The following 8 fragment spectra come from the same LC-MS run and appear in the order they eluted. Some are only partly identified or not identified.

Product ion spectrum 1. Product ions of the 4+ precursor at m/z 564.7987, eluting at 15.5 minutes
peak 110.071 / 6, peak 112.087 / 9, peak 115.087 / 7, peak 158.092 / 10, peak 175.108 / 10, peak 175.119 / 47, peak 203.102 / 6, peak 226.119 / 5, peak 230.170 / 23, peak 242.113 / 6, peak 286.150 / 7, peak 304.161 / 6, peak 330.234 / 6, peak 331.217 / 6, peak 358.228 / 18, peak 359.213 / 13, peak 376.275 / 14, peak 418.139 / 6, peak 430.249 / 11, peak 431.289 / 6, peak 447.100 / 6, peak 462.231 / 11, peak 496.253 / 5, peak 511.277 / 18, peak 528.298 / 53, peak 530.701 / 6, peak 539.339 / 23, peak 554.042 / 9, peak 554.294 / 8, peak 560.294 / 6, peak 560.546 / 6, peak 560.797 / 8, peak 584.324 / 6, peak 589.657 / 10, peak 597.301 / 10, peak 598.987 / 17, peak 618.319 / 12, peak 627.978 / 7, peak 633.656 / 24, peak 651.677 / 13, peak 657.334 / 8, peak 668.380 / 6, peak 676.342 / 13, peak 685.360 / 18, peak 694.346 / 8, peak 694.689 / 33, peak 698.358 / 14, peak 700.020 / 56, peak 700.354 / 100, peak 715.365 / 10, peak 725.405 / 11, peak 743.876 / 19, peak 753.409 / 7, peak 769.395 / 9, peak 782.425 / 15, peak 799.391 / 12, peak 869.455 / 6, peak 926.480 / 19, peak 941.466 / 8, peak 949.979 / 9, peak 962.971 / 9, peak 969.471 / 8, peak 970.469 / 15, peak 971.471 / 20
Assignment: unassigned

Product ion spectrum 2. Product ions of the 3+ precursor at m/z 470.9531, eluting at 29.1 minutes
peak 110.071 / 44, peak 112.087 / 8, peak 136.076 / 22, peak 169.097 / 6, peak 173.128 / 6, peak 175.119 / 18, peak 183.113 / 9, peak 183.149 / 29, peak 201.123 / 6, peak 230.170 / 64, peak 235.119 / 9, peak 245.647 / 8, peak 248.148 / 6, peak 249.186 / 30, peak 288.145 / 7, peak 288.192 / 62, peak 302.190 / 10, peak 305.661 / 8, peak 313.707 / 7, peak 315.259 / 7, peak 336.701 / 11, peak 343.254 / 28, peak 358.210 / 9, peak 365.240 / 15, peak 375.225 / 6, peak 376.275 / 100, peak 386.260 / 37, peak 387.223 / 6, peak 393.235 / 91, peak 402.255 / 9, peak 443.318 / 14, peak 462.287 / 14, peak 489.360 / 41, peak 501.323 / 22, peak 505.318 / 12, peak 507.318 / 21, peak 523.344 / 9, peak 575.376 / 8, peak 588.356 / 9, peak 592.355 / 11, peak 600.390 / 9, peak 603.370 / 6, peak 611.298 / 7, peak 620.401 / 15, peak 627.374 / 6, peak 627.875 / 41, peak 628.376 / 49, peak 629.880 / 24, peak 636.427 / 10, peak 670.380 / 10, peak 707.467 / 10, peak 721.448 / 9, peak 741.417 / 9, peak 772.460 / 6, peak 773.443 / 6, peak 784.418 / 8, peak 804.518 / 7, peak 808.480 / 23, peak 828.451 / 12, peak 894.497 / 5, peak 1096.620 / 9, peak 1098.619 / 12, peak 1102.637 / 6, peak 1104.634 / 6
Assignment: RVHPISTMIK(+229.16), probability 0.99
Peak assignments: y1 +K(+229.16) (376.275), y2 +I (489.360), y3 +M (620.401), y4 +T (721.448), y5 +S (808.480), y9++ (627.875), b3 +RVH (393.235), b4++ +P (245.647), b5 +I (603.370), b5++ (302.190), b3-H2O (375.225), b6-H2O++ (336.701), b7-H2O (773.443), b7-H2O++ (387.223), a3 (365.240), a5 (575.376), imm. H (110.071), imm. R-NH3 (112.087), intact tag (230.170), y9++ isotope (628.376)

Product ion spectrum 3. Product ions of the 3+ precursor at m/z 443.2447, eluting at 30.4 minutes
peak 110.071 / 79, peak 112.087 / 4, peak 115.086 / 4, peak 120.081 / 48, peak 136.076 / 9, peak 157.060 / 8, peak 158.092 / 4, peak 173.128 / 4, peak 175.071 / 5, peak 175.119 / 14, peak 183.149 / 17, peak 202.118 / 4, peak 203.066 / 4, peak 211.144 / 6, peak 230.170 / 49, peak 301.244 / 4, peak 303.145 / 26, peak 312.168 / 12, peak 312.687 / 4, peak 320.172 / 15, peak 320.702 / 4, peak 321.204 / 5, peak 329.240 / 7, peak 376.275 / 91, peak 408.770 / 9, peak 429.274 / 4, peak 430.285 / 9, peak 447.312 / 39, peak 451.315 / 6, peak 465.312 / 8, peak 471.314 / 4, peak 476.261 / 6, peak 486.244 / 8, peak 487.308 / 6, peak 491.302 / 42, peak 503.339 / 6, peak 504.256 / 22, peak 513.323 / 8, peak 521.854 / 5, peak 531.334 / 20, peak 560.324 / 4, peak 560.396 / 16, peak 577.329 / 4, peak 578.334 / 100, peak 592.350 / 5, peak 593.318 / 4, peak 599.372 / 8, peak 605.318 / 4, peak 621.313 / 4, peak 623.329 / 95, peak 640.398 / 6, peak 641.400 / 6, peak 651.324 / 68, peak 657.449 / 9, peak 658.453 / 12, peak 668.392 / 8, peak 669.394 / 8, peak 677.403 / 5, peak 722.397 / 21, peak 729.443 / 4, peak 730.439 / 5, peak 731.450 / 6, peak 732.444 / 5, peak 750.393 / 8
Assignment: YRPSFVSDK(+229.16), probability 0.99
Peak assignments: y1 +K(+229.16) (376.275), y2 +D (491.302), y3 +S (578.334), y4 +V (677.403), b2 +YR (320.172), b4 +PS (504.256), b5 +F (651.324), b6 +V (750.393), y3-H2O (560.324), b2-NH3 (303.145), b4-H2O (486.244), a4 (476.261), a5 (623.329), a6 (722.397), int SD-CO (175.071), int SD (203.066), imm. R-NH3 (112.087), imm. F (120.081), imm. Y (136.076), intact tag (230.170)

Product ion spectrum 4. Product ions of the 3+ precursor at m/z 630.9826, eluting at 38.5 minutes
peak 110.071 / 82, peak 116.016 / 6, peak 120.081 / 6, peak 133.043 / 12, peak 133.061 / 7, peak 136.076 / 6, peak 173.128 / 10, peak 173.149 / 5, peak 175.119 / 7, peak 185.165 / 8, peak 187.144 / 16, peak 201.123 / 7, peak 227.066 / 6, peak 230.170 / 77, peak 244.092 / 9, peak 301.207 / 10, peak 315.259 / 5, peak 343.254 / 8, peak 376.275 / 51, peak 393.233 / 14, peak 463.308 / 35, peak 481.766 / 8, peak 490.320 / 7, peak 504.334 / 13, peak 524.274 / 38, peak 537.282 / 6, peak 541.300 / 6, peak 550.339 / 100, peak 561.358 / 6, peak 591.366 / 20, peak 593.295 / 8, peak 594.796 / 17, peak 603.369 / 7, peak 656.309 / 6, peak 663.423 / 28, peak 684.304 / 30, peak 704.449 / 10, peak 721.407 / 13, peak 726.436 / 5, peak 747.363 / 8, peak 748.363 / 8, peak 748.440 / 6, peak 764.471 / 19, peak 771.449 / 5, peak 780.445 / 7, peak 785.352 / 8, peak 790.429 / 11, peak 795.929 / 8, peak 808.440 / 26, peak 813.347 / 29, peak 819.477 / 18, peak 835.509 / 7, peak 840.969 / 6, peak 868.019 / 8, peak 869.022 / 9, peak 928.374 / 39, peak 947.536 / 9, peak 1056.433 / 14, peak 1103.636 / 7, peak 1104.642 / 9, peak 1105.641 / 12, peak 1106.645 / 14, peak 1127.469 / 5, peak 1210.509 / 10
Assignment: (+229.16)-YMC(+57.02)EN(+0.98)QATISSK(+229.16), probability 0.98
Peak assignments: y1 +K(+229.16) (376.275), y2 +S (463.308), y3 +S (550.339), y4 +I (663.423), y5 +T (764.471), y6 +A (835.509), b1 +(+229.16)-Y (393.233), b2 +M (524.274), b3 +C(+57.02) (684.304), b4 +E (813.347), b5 +N(+0.98) (928.374), b6 +Q (1056.433), b7 +A (1127.469), b8-H2O (1210.509), a3 (656.309), a4 (785.352), int IS-CO (173.128), int IS (201.123), int N(+0.98)Q (244.092), imm. C(cam) (133.043), imm. Y (136.076), intact tag (230.170)

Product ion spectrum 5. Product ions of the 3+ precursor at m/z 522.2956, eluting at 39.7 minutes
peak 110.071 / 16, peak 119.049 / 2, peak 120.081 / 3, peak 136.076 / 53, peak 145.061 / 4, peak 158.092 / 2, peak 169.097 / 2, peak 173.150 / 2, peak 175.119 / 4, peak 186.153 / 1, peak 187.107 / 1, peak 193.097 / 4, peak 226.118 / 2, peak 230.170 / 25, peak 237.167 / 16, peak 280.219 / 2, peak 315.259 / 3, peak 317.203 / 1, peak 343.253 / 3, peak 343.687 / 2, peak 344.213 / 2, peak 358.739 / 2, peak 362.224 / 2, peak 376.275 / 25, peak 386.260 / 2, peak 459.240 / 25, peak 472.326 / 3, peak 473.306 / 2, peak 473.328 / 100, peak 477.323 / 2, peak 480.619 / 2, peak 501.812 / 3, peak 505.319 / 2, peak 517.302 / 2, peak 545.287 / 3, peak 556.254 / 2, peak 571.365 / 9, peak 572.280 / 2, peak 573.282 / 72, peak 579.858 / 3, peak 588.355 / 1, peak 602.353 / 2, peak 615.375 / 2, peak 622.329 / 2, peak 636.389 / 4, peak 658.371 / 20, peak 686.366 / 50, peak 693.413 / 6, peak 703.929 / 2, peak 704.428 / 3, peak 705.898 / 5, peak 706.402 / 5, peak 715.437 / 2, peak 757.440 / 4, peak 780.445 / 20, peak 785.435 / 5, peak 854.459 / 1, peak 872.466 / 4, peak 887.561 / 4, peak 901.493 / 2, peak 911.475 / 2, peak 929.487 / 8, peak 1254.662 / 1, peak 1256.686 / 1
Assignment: (+229.16)-GGN(+0.98)NLVSGYPK(+229.16), probability 0.98
Peak assignments: y1 +K(+229.16) (376.275), y2 +P (473.328), y2++ (237.167), y3 +Y (636.389), y4 +G (693.413), y5 +S (780.445), b2 +(+229.16)-GG (344.213), b3 +N(+0.98) (459.240), b4 +N (573.282), b5 +L (686.366), b6 +V (785.435), b7 +S (872.466), b8 +G (929.487), b4-NH3 (556.254), b7-H2O (854.459), b8-H2O (911.475), a4 (545.287), a5 (658.371), a6 (757.440), a8 (901.493), int SG (145.061), int VS-H2O (169.097), int VS (187.107), imm. Y (136.076), intact tag (230.170)

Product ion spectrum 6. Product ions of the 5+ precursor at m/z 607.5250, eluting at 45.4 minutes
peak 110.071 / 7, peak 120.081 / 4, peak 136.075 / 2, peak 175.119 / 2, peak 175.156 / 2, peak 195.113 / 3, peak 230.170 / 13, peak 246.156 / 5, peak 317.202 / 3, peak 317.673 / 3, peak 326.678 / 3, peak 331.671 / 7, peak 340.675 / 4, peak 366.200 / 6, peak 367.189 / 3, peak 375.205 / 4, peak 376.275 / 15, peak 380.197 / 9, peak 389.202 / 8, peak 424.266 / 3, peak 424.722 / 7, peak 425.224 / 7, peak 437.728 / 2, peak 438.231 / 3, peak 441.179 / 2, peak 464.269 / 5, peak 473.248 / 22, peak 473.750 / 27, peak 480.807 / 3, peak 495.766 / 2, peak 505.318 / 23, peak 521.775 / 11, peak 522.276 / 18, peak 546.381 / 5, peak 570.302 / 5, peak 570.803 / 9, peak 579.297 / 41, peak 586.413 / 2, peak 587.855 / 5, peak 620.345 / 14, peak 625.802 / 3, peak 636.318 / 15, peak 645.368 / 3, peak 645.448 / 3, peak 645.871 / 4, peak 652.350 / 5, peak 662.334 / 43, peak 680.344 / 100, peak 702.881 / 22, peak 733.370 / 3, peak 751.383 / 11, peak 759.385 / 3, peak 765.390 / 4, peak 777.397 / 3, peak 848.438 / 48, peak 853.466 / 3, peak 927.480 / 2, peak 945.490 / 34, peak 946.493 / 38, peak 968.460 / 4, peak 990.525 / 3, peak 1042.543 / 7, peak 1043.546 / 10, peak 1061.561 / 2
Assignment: (+229.16)-K(+229.16)MEIVDDDVPSFHAHGYQEK(+229.16) as its M+1 isotope, probability 0.90
Peak assignments: y1 +K(+229.16) (376.275), y2 +E (505.318), y5 +GYQ (853.466), y6 +H (990.525), y6++ (495.766), y7 +A (1061.561), y11++ (765.390), b3++ +(+229.16)-K(+229.16)ME (424.266), b4++ +I (480.807), b6++ +VD (587.855), b7++ +D (645.368), b8++ +D (702.881), y7-H2O (1043.546), y7-H2O++ (522.276), imm. H (110.071), imm. F (120.081), imm. Y (136.075), intact tag (230.170), b7++ isotope (645.871)

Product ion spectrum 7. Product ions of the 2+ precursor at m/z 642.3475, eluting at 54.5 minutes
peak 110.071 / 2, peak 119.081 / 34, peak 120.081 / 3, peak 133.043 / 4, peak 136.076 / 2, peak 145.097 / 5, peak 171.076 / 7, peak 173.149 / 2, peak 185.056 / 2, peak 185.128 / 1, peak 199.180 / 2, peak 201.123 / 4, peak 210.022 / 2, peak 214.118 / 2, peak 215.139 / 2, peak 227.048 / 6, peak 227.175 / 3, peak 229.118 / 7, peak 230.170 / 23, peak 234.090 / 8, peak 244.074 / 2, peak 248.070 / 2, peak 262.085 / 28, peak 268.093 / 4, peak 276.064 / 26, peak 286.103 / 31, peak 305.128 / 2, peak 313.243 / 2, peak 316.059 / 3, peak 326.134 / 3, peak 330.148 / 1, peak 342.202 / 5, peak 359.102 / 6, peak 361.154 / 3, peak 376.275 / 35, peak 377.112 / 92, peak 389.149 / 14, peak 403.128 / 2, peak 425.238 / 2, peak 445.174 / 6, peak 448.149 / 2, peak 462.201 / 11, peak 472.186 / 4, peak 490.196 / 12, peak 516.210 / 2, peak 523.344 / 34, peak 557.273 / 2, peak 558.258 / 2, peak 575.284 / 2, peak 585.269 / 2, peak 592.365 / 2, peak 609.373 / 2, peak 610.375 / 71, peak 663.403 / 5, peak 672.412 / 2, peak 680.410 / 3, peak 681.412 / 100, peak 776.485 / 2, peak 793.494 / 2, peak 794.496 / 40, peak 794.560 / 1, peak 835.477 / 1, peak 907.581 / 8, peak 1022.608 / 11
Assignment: TC(+57.02)DLLASFK(+229.16), probability 0.99
Peak assignments: y1 +K(+229.16) (376.275), y2 +F (523.344), y3 +S (610.375), y4 +A (681.412), y5 +L (794.496), y6 +L (907.581), y7 +D (1022.608), b2 +TC(+57.02) (262.085), b3 +D (377.112), b4 +L (490.196), y3-H2O (592.365), y4-H2O (663.403), y5-H2O (776.485), b2-H2O (244.074), b3-H2O (359.102), b4-H2O (472.186), b5-H2O (585.269), a2 (234.090), a4 (462.201), int LA (185.128), int LL-CO (199.180), int DL-CO (201.123), int LL (227.175), int DL (229.118), int C(+57.02)D-CO (248.070), int C(+57.02)D (276.064), int DLL (342.202), int C(+57.02)DL (389.149), imm. F (120.081), imm. C(cam) (133.043), intact tag (230.170)

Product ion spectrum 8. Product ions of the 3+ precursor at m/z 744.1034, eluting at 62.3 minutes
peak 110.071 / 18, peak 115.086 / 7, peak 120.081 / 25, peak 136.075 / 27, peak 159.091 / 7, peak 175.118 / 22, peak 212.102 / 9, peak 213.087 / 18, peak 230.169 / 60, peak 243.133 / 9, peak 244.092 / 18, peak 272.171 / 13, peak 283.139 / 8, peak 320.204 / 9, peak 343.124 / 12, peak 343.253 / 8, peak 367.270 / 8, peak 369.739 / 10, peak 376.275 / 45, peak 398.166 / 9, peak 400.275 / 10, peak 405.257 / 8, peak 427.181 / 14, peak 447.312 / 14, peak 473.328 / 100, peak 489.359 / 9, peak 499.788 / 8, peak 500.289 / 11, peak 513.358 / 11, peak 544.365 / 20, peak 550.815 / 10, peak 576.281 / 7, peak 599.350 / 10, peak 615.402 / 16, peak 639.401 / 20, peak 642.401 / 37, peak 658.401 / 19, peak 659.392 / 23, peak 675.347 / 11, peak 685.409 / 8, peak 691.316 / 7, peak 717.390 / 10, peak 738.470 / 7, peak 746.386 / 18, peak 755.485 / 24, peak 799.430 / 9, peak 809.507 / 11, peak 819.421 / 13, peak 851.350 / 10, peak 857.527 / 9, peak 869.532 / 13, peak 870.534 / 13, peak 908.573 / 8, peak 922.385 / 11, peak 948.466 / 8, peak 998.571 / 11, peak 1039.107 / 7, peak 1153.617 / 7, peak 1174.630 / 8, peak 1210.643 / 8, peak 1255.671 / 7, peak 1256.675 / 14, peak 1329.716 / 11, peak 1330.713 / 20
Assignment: (+229.16)-GILEINETSSVLEAAPK(+229.16) as its M+1 isotope, probability 0.90
Peak assignments: y1 +K(+229.16) (376.275), y2 +P (473.328), y3 +A (544.365), y4 +A (615.402), y6 +LE (857.527), b2 +(+229.16)-GI (400.275), b3 +L (513.358), b4 +E (642.401), b5 +I (755.485), b6 +N (869.532), b7 +E (998.571), b10-H2O (1255.671), intact tag (230.169), b6 isotope (870.534), b10-H2O isotope (1256.675)

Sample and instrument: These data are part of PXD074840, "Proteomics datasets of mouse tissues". Organism: Mus musculus. Sample details: strain: C57BL/6N; sex: male and female mixed in TMT set. Digested with trypsin. The measurements used Orbitrap Exploris 240 as the mass spectrometer and HCD for fragmentation.